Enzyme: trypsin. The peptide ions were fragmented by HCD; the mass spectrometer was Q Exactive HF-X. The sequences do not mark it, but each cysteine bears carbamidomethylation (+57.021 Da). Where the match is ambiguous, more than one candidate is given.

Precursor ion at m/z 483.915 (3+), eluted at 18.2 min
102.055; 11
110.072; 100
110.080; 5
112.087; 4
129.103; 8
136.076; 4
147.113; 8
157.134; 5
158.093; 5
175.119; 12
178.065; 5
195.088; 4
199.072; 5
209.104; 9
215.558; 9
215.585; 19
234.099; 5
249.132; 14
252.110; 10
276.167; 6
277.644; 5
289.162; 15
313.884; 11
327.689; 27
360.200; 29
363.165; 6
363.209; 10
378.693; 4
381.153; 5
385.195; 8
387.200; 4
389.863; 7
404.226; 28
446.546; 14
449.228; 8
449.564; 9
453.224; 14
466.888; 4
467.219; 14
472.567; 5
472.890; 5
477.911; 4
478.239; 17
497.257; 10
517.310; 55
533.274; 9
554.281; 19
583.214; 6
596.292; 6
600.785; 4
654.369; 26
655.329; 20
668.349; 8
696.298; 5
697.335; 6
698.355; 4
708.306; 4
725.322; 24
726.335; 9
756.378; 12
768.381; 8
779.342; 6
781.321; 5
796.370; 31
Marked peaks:
110.072  imm H
517.310  y(4)
796.370  b(7)
404.226  y(3)
327.689  y(5)(2+)
654.369  y(5)
478.239  p-NH3(3+)
467.219  b(8)(2+)
175.119  y(1)
102.055  imm E
363.209  y(6)(2+)
533.274  y(9)(2+)
209.104  int(AH)
668.349  y(11)(2+)
385.195  b(3)
768.381  a(7)
779.342  b(7)-NH3
596.292  b(5)
276.167  y(2)
158.093  y(1)-NH3
387.200  y(3)-NH3
477.911  p-H2O(3+)
112.087  imm R-NH3
708.306  b(6)-NH3
Candidate: NNRPNEAHLQTR
Posterior probability: 0.99
Not ruled out: none close
Modifications: none; Measured neutral mass: 1448.723 Da
Probable co-eluting peptide: GGHEDSLTTGHAGGR (3+), giving b(3) 252.110, y(3) 289.162, y(4) 360.200, b(4) 381.153, y(5) 497.257, y(6) 554.281, b(6) 583.214, y(7) 655.329, b(7) 696.298, y(8) 756.378